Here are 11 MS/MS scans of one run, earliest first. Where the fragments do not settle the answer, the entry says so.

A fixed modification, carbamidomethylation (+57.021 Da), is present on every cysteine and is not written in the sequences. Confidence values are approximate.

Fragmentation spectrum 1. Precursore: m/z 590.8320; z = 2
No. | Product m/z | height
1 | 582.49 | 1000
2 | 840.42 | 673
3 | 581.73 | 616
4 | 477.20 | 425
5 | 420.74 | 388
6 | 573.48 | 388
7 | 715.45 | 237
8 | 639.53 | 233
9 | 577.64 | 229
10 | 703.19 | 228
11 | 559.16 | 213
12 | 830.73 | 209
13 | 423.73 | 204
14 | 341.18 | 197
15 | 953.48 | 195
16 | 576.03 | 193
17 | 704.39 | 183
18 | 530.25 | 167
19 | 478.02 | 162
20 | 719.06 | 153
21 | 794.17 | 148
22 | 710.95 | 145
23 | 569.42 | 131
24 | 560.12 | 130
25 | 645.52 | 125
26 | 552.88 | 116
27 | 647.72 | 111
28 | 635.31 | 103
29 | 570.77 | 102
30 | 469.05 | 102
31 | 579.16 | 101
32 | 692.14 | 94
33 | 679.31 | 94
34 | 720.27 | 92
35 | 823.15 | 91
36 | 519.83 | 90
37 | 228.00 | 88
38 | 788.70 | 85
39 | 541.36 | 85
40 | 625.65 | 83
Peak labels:
840.42  y7
420.74  y7(2+)
953.48  y8 +I
477.20  y8(2+)
228.00  b2 +NL
341.18  b3 +I
581.73  prec-H2O(2+)
Candidates, best first:
  NLIHQNKASR (90%)
PTMs: none
Bond coverage: 2 of 9
Organism: Trichococcus patagoniensis
Precursor neutral mass: 1179.649 Da

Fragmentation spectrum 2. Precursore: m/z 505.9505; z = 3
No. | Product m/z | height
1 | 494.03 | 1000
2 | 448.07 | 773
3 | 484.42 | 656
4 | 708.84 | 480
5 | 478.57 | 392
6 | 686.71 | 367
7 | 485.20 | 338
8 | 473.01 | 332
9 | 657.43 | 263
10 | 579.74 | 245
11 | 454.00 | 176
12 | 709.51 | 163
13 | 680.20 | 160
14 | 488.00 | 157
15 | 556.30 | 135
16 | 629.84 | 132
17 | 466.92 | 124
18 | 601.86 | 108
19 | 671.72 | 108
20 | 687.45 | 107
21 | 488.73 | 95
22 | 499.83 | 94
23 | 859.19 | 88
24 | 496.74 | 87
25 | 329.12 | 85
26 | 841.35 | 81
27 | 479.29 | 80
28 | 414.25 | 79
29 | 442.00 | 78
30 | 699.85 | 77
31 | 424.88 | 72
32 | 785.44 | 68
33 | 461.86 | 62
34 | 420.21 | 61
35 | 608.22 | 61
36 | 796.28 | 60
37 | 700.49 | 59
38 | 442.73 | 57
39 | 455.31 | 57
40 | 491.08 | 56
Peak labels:
657.43  y6
329.12  y6(2+)
785.44  y7 +K
556.30  y10(2+) +TPK
629.84  y11(2+) +M[+15.9949]
680.20  y12(2+) +T
454.00  y12(3+)
708.84  y13(2+) +G
473.01  y13(3+)
478.57  b9(2+)
579.74  b11(2+) +NS
699.85  y13-H2O(2+)
Candidates, best first:
  VGTM[+15.9949]TPKKPNSALR (99%)
PTMs: oxidation on M4
Bond coverage: 8 of 13
Organism: Trichococcus patagoniensis
Precursor neutral mass: 1514.830 Da

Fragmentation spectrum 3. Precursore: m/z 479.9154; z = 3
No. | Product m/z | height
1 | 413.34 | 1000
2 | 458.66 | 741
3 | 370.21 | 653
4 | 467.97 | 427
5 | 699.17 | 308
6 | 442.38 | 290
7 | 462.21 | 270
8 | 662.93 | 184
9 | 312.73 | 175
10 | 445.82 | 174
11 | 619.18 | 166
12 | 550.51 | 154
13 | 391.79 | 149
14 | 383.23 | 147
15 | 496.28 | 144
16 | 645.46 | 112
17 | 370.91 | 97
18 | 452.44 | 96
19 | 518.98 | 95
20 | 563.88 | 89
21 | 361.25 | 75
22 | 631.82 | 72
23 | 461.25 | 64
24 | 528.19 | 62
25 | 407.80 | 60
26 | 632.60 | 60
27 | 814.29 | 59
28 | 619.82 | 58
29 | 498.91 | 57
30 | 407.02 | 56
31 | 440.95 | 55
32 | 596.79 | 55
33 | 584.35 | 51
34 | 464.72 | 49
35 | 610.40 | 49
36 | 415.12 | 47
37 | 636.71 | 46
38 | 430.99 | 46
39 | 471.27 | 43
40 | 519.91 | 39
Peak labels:
383.23  y3 +HAR
496.28  y4 +L
370.21  y6(2+) +DK
619.18  y10(2+)
413.34  y10(3+)
662.93  y11(2+) +S
442.38  y11(3+)
584.35  b5
699.17  b6 +D
814.29  b7 +D
528.19  b9(2+) +KL
596.79  b10(2+) +H
312.73  y5(2+) or y8-H2O(3+)
Candidates, best first:
  LSHM[+15.9949]VDDKLHAR (99%)
PTMs: oxidation on M4
Bond coverage: 8 of 11
Organism: Trichococcus patagoniensis
Precursor neutral mass: 1436.724 Da

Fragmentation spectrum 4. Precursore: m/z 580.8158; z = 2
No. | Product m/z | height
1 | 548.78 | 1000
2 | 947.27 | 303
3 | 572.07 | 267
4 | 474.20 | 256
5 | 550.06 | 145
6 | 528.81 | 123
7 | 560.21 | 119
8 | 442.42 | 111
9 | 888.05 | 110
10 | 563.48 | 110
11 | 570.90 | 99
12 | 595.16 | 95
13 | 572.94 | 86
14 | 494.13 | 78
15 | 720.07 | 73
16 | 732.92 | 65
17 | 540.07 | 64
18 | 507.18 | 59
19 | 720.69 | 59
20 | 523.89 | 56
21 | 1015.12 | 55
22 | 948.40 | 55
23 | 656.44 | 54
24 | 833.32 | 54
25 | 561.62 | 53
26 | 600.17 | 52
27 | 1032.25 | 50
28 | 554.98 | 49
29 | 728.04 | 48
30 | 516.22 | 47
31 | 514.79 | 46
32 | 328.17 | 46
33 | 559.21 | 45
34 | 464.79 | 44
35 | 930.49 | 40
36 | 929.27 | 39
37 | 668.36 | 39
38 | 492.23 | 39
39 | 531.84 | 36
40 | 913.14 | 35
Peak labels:
720.07  y6
833.32  y7 +I
947.27  y8 +N
474.20  y8(2+)
948.40  y8+i
Candidates, best first:
  NVNIM[+15.9949]NVRGK (99%)
PTMs: oxidation on M5
Bond coverage: 3 of 9
Organism: Trichococcus patagoniensis
Precursor neutral mass: 1159.617 Da

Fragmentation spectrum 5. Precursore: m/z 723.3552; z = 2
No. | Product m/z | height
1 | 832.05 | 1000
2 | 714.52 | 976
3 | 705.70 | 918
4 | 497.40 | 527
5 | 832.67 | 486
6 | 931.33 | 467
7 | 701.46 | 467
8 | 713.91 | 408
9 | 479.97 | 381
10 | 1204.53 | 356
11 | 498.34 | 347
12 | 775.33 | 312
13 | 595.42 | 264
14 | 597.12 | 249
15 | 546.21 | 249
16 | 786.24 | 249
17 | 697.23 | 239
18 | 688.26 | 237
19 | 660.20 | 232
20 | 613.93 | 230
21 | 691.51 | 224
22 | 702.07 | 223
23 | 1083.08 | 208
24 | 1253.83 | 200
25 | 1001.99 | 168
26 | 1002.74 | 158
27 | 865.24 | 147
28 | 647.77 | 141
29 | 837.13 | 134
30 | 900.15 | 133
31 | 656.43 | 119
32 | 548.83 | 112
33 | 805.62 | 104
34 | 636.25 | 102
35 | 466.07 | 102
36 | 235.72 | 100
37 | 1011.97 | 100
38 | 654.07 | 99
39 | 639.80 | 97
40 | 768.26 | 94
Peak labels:
546.21  y5
660.20  y7 +GG
775.33  y8 +D
832.05  y9 +G
931.33  y10 +V
466.07  y10(2+)
1204.53  y13 +TTA
786.24  b8
900.15  b10 +GG
597.12  b6-NH3
768.26  b8-H2O
714.52  prec-H2O(2+)
Candidates, best first:
  QITTAVGDGGEAGNR (99%)
PTMs: none
Bond coverage: 6 of 14
Organism: Trichococcus patagoniensis
Precursor neutral mass: 1444.696 Da

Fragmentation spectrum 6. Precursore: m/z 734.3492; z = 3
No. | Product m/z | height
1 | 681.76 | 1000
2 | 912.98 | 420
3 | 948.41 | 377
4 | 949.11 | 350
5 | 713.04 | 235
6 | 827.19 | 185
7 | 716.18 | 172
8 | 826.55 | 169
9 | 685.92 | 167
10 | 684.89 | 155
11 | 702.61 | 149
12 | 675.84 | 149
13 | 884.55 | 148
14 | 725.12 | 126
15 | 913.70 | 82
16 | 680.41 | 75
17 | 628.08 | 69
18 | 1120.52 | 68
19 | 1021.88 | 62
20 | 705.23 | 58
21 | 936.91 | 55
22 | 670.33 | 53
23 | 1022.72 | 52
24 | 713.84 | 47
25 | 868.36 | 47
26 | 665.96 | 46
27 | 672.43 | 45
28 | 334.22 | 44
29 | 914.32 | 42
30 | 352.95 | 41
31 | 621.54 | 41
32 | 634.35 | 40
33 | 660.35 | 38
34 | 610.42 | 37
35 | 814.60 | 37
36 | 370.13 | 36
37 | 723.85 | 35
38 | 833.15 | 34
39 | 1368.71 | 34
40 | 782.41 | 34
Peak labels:
1368.71  y13
684.89  y13(2+)
827.19  y16(2+) +GQV
884.55  y17(2+) +D
912.98  y18(2+) +G
948.41  y19(2+) +A
1021.88  y20(2+) +M[+15.9949]
681.76  y20(3+)
833.15  b9
913.70  b18(2+)
716.18  b8-H2O
675.84  y13-H2O(2+) or y20-H2O(3+)
Candidates, best first:
  SAM[+15.9949]AGDGQVTM[+15.9949]GESVIMKGTAK (70%)
  SAM[+15.9949]AGDGQVTMGESVIM[+15.9949]KGTAK (15%)
Organism: Trichococcus patagoniensis
Precursor neutral mass: 2200.026 Da

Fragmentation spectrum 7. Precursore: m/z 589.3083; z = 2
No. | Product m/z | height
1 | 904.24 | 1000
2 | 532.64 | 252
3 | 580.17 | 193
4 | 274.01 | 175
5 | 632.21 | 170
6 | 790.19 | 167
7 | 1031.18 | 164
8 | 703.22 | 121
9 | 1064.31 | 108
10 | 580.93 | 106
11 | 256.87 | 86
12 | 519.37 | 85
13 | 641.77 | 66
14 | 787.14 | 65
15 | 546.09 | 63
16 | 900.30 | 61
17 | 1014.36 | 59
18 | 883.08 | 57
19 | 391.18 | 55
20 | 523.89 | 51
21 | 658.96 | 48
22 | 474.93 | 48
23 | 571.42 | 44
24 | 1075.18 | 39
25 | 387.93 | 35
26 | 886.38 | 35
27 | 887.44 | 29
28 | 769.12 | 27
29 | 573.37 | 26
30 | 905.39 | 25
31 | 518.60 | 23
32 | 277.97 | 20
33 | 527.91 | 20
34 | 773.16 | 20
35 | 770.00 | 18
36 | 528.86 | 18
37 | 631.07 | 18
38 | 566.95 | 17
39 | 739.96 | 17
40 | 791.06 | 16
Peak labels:
277.97  y2 +MK
391.18  y3 +L
519.37  y4 +Q
632.21  y5 +L
703.22  y6 +A
790.19  y7 +S
904.24  y8 +N
1064.31  y9 +C
532.64  y9(2+)
274.01  b2 +IC
387.93  b3 +N
474.93  b4 +S
546.09  b5 +A
658.96  b6 +L
787.14  b7 +Q
900.30  b8 +L
1031.18  b9 +M
886.38  y8-H2O
256.87  b2-NH3
769.12  b7-H2O
1014.36  b9-NH3
580.17  prec-H2O(2+)
791.06  y7+i
905.39  y8+i
Candidates, best first:
  ICNSALQLMK (99%)
PTMs: only the fixed ones
Bond coverage: 9 of 9
Organism: Trichococcus patagoniensis
Precursor neutral mass: 1176.602 Da

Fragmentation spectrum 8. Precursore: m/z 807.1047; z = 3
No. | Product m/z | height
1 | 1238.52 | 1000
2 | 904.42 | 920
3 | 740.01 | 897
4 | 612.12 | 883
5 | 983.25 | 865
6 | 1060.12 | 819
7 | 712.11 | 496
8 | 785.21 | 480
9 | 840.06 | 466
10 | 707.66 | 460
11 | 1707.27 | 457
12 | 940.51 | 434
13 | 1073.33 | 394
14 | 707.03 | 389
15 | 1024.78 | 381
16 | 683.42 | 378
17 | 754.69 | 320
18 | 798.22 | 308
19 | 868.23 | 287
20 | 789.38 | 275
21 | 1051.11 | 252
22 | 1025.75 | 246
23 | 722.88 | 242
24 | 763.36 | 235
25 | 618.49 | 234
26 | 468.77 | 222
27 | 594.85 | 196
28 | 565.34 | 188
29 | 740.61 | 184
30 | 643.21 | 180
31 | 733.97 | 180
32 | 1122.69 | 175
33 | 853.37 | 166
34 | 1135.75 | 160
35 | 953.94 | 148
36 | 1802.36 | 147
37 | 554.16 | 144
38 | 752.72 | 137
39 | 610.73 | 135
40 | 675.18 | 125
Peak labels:
712.11  y6
940.51  y8 +DL
904.42  y16(2+)
1024.78  y18(2+) +QL
612.12  b6
1238.52  b12
740.01  b14(2+) +QI
798.22  b15(2+) +D
1073.33  b20(2+)
554.16  b11-H2O(2+)
610.73  b12-H2O(2+)
675.18  b13-H2O(2+) or b13-NH3(2+)
763.36  b8-NH3 or y13(2+)
789.38  b15-H2O(2+) or b15-NH3(2+)
Candidates, best first:
  DALAQLPADETIQIDLPNQVVR (90%)
PTMs: none
Bond coverage: 7 of 21
Organism: Trichococcus patagoniensis
Precursor neutral mass: 2418.292 Da

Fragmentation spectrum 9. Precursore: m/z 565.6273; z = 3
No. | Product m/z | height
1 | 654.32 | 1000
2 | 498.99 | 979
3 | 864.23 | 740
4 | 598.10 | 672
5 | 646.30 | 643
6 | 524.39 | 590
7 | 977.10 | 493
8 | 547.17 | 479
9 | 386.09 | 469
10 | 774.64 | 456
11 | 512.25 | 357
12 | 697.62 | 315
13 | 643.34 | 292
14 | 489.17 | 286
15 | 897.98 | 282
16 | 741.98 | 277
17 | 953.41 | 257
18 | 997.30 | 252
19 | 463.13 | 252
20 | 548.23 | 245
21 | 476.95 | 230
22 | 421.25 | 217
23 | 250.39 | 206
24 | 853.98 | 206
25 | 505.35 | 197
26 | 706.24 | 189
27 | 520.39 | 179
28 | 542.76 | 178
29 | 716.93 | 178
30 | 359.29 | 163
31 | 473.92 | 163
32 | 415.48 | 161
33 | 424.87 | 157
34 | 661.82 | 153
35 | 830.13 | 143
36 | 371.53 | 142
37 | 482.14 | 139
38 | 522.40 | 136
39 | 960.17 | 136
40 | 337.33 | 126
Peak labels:
424.87  y3 +FMK
482.14  y4 +G
953.41  y9
476.95  y9(2+)
706.24  y13(2+)
512.25  b5
421.25  b8(2+) +MVV
997.30  b10 +GV
498.99  b10(2+)
542.76  b11(2+) +S
774.64  b15(2+)
598.10  b12-H2O(2+)
Candidates, best first:
  ALVNNMVVGVSEGFMK (99%)
PTMs: none
Bond coverage: 9 of 15
Organism: Trichococcus patagoniensis
Precursor neutral mass: 1693.860 Da

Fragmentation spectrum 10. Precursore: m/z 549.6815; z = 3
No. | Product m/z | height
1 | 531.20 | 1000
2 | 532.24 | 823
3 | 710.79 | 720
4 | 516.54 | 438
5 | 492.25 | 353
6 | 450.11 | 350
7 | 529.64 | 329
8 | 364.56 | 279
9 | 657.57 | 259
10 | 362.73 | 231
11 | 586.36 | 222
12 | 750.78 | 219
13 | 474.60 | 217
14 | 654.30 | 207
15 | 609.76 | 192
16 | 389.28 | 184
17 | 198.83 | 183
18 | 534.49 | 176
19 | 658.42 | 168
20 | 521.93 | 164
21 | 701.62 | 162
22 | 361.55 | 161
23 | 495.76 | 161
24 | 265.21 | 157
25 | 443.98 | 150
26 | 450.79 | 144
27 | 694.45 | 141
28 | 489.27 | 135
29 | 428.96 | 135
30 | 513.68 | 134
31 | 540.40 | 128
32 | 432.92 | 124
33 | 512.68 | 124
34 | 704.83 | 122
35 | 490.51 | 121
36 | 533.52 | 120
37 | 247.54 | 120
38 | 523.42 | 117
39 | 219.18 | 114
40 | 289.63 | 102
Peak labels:
586.36  y5
657.57  y6 +A
450.11  y8(2+) +NQ
710.79  y13(2+)
534.49  b5
531.20  b10(2+)
694.45  b13(2+) +VNL
516.54  b5-H2O
Candidates, best first:
  IILPPLTNQAVNLIK (90%)
PTMs: none
Bond coverage: 6 of 14
Organism: Trichococcus patagoniensis
Precursor neutral mass: 1646.023 Da

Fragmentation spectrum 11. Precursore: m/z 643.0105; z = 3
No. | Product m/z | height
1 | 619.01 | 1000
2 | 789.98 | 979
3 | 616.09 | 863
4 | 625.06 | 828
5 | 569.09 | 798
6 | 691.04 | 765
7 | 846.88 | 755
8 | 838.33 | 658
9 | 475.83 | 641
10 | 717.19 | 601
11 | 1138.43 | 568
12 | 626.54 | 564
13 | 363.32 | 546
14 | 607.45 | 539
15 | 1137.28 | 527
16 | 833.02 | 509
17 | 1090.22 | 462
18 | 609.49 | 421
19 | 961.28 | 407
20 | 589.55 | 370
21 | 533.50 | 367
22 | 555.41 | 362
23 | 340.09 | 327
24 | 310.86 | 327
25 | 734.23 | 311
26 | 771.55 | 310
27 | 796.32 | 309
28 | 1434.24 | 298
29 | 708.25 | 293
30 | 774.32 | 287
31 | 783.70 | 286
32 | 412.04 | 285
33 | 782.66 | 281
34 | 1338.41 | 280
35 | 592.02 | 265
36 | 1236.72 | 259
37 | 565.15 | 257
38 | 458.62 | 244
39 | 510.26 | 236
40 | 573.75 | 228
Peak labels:
533.50  y9(2+)
1137.28  y10 +A
569.09  y10(2+)
783.70  y14(2+)
833.02  y15(2+) +V
592.02  b5
691.04  b6 +V
789.98  b7 +V
1090.22  b10 +ADN
1338.41  b12 +FT
782.66  b14(2+) +LL
717.19  b13-H2O(2+)
838.33  b15-H2O(2+)
475.83  y4 or y8(2+)
619.01  b11(2+) or y11(2+)
Candidates, best first:
  VYVTEVVADNFTLLESK (99%)
PTMs: none
Bond coverage: 9 of 16
Organism: Trichococcus patagoniensis
Precursor neutral mass: 1926.010 Da

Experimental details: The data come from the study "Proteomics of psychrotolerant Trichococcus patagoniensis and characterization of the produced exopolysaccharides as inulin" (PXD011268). The origin of the sample is Trichococcus patagoniensis. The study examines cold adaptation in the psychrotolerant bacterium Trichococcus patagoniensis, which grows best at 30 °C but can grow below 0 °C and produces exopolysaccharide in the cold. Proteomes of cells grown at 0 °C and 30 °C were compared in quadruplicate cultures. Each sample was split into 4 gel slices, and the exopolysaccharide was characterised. Experimental condition: strain: DSM 18806T; material: cells; treatment: growth at 30 °C; extract: French press lysate, in-gel tryptic digest; fraction: gel slice d. The proteins were cleaved with trypsin. Which instrument and fragmentation? LTQ Orbitrap and CID. Expect fragment mass errors of up to 0.5 m/z.